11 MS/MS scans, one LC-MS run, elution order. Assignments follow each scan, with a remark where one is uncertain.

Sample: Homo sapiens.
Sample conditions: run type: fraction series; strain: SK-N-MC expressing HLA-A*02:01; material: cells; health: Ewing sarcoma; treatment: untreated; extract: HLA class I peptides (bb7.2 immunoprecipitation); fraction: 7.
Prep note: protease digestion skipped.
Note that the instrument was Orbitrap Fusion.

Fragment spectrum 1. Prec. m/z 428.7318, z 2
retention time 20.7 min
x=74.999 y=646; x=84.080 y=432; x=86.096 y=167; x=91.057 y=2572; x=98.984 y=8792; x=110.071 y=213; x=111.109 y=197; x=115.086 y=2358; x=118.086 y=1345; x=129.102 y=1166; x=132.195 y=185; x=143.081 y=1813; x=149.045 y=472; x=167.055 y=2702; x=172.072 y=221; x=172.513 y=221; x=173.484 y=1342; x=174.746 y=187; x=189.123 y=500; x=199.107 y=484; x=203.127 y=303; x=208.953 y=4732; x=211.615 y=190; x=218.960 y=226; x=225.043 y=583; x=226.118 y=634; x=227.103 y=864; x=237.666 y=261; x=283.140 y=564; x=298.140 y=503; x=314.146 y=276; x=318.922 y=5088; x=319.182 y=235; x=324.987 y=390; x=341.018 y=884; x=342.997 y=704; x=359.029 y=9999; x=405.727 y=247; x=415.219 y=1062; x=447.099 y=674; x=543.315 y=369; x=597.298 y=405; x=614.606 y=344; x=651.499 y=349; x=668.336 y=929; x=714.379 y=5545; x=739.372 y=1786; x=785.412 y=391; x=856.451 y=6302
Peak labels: immonium K-NH3 = 84.080, a2 = 115.086, y1 = 118.086, b2 = 143.081, y2 = 189.123, internal PEA = 298.140, b4 = 314.146, y4 = 415.219, y5 = 543.315, b7 = 668.336, y7 = 714.379, b8 = 739.372, y8 = 785.412, precursor = 856.451
Top candidate: AAGNKPEAV [very likely, 95%]
Matched intensity: 33% | Bonds covered: 6 of 8 | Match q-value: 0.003 | Taxon: Homo sapiens | Measured neutral mass: 855.449 Da

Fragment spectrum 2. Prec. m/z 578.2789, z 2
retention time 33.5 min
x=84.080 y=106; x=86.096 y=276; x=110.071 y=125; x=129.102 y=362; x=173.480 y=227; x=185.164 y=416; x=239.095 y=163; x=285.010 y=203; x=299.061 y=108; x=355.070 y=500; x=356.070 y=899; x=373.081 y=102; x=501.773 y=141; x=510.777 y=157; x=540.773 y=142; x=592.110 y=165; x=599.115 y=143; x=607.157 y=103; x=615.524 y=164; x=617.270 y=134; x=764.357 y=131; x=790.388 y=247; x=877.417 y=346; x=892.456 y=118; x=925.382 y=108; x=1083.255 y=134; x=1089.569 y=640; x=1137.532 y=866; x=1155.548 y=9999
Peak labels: no ion series assigned
Top candidate: unassigned
Measured neutral mass: 1154.543 Da

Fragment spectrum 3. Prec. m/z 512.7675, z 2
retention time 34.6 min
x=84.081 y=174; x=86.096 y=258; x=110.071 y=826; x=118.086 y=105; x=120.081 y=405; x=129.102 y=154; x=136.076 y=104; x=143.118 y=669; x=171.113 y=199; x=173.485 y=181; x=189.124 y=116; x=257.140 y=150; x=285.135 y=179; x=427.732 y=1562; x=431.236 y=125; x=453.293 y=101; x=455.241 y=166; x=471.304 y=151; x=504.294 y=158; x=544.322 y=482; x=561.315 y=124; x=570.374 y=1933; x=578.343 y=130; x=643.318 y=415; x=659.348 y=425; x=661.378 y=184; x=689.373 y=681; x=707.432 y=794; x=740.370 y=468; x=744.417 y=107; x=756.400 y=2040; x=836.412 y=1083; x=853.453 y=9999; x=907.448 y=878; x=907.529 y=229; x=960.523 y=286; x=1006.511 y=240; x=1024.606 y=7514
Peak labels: immonium L/I = 86.096, y1 = 118.086, immonium Y = 136.076, y2 = 189.124, b4 = 504.294, b5 = 561.315, a6 = 661.378, b6 = 689.373, b7 = 836.412, b8 = 907.448
Top candidate: RIYAGQM[Oxidation]AV [very likely, 90%]
Matched intensity: 11% | Bonds covered: 5 of 8 | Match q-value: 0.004 | Taxon: Homo sapiens | Measured neutral mass: 1023.520 Da
Probably co-isolated: GLFHPARKV, charge 2, m/z 512.81; its peaks: b2 = 171.113, b4 = 455.241, y5 = 570.374, y6 = 707.432, b8 = 907.529

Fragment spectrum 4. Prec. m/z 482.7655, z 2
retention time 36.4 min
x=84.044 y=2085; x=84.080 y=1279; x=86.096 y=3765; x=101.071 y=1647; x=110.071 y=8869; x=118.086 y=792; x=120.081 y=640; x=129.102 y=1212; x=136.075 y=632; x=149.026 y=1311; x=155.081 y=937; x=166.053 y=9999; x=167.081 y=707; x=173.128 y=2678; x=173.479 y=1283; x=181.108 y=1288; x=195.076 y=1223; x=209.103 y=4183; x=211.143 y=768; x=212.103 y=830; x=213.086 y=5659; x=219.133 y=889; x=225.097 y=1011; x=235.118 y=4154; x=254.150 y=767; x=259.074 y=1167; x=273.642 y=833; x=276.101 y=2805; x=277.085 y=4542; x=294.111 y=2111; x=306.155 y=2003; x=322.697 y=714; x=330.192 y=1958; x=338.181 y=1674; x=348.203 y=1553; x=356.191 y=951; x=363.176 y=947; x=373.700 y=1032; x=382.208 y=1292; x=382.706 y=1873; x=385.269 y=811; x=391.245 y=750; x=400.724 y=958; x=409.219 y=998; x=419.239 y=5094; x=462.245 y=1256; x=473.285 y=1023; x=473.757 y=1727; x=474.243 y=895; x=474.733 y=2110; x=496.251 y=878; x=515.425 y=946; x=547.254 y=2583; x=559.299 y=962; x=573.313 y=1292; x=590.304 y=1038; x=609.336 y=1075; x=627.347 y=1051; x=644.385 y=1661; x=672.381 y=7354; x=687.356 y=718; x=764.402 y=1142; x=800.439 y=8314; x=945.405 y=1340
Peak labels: immonium L/I = 86.096, immonium H = 110.071, a2 = 173.128, y2 = 219.133, b3 = 338.181, y3 = 356.191, b7 2+ = 373.700, y7 2+ = 382.706, internal IHSA = 409.219, precursor-H2O 2+ = 473.757, b5 = 496.251, b6 = 609.336, y6 = 627.347, y7 = 764.402
Top candidate: SIHSAIHSI [toss-up, 60%]
Measured neutral mass: 963.516 Da

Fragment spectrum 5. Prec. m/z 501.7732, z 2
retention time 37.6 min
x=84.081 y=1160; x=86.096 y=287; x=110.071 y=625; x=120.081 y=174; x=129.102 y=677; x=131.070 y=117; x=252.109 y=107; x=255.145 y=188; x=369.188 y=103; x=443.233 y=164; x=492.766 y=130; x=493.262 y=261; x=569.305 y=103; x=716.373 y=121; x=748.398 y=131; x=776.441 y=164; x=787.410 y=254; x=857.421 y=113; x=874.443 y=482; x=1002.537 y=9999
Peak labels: immonium K-NH3 = 84.081, immonium L/I = 86.096, immonium H = 110.071, immonium F = 120.081, y2 = 255.145, y3 = 369.188, b8 2+ = 443.233, precursor-H2O 2+ = 492.766, precursor-NH3 2+ = 493.262, y5 = 569.305, y6 = 716.373, b7 = 748.398, y7 = 787.410, y8-NH3 = 857.421, y8 = 874.443, precursor = 1002.537
Top candidate: KSAFSINHV [near certain, 99%]
Matched intensity: 93% | Bonds covered: 7 of 8 | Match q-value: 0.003 | Taxon: Homo sapiens | Measured neutral mass: 1001.532 Da

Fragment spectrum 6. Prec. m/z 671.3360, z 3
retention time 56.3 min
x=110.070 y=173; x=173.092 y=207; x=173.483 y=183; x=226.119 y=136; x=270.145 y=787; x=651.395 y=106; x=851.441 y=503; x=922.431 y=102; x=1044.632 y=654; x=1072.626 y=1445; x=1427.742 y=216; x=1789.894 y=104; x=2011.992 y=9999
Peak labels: immonium H = 110.070, b2 = 226.119, y8 = 851.441, y14 = 1427.742, b17 = 1789.894, precursor = 2011.992
Top candidate: PQETEPVVSGHPPISPHFG [toss-up, 60%]
Measured neutral mass: 2010.986 Da

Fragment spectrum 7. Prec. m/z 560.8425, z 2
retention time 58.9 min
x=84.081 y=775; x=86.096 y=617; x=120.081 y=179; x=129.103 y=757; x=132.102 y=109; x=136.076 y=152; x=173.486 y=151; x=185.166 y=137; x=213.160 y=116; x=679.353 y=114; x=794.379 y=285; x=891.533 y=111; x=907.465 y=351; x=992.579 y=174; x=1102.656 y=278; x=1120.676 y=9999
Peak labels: immonium K-NH3 = 84.081, immonium L/I = 86.096, immonium F = 120.081, y1 = 132.102, y8 = 891.533, y9 = 992.579, precursor = 1120.676
Top candidate: KTGVQFTVKL [likely, 80%]
Measured neutral mass: 1119.670 Da

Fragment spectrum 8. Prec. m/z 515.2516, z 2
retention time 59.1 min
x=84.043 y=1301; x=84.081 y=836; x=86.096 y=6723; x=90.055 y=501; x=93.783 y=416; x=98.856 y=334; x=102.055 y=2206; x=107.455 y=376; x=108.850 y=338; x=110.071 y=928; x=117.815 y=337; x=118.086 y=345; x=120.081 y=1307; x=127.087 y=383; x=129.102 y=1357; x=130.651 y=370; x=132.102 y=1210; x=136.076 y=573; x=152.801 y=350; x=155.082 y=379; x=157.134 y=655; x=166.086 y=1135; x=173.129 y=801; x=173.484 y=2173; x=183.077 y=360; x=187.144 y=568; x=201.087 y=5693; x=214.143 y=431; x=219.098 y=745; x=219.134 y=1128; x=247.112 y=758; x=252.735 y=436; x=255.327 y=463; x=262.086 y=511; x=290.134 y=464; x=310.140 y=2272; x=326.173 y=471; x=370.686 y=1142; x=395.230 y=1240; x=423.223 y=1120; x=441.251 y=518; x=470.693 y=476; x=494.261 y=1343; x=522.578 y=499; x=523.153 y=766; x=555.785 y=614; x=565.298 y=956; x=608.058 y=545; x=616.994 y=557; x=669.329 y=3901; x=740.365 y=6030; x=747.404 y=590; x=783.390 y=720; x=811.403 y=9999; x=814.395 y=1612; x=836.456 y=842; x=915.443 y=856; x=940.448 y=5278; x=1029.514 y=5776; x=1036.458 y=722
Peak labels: immonium E-H2O = 84.043, immonium L/I = 86.096, y1 = 90.055, immonium E = 102.055, y2-H2O = 201.087, y2 = 219.098, b2 = 247.112, y3 = 290.134, internal PPD = 310.140, internal PDI = 326.173, internal PPDI = 423.223, internal PPDIA = 494.261, internal PPDIAA = 565.298, b6 = 669.329, b7 = 740.365, b8-CH4SO = 747.404, y8 = 783.390, b8 = 811.403, b9 = 940.448
Top candidate: VM[Oxidation]PPDIAAEA [very likely, 90%]
Matched intensity: 60% | Bonds covered: 5 of 9 | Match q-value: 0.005 | Taxon: Homo sapiens | Measured neutral mass: 1028.489 Da

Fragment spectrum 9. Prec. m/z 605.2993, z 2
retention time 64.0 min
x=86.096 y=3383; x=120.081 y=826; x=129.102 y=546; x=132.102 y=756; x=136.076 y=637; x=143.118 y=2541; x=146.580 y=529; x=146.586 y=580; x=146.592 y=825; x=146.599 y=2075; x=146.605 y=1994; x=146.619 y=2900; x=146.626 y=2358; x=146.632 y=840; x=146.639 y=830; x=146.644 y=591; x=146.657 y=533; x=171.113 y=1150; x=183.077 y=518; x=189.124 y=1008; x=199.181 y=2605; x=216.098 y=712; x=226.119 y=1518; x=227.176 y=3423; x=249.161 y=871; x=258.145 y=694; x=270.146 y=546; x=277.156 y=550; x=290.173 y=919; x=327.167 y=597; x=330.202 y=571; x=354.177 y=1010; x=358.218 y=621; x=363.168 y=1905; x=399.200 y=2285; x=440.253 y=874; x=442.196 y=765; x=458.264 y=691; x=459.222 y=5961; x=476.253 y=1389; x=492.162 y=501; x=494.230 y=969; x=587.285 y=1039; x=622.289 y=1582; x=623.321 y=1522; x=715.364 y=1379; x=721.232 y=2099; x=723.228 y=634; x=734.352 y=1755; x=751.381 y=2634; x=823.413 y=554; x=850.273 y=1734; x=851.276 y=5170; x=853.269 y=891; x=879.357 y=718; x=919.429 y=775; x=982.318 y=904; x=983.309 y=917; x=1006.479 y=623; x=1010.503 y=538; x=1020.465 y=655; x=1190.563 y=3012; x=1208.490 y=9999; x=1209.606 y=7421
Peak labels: immonium L/I = 86.096, immonium F = 120.081, immonium Y = 136.076, b2-NH3 = 183.077, y2-H2O = 216.098, internal QPQ = 354.177, b3 = 363.168, y4-NH3 = 442.196, y4 = 459.222, b4 = 476.253, y5 = 587.285, b5 = 623.321, y6 = 734.352, b6 = 751.381, y8 = 1010.503
Top candidate: AQYIFQPQQS [very likely, 95%]
Matched intensity: 24% | Bonds covered: 5 of 9 | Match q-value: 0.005 | Taxon: Homo sapiens | Measured neutral mass: 1208.584 Da

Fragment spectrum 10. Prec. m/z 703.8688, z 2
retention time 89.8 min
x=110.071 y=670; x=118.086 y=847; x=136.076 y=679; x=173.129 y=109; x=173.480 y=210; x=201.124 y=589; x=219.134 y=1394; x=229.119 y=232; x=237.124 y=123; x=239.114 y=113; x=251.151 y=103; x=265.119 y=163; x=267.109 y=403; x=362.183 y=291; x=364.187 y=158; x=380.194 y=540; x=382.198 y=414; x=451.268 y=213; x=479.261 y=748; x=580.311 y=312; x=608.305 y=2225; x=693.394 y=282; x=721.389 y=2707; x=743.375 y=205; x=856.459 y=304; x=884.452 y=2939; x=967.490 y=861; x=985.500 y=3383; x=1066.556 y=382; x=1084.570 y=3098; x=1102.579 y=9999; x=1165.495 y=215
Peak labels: no ion series assigned
Top candidate: unidentified
Measured neutral mass: 1405.723 Da

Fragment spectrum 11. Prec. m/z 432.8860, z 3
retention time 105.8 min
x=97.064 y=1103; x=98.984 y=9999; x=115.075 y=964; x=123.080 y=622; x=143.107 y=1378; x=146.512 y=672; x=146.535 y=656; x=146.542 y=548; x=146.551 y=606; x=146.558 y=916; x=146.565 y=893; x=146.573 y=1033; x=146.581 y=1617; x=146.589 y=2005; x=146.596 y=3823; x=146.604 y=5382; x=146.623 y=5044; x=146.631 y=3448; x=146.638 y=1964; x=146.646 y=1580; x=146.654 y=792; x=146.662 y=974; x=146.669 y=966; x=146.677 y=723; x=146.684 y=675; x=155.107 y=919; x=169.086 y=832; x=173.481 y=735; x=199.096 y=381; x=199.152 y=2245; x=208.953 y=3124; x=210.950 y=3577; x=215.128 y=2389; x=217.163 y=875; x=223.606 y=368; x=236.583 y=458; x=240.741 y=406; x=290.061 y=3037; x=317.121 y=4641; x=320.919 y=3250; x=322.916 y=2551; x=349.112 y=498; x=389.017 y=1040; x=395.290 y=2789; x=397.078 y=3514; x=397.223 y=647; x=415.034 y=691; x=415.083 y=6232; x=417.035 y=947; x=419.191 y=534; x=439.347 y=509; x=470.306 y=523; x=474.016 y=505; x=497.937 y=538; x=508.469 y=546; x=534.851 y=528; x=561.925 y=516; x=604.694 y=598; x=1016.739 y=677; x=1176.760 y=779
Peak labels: no ion series assigned
Top candidate: none found
Measured neutral mass: 1295.636 Da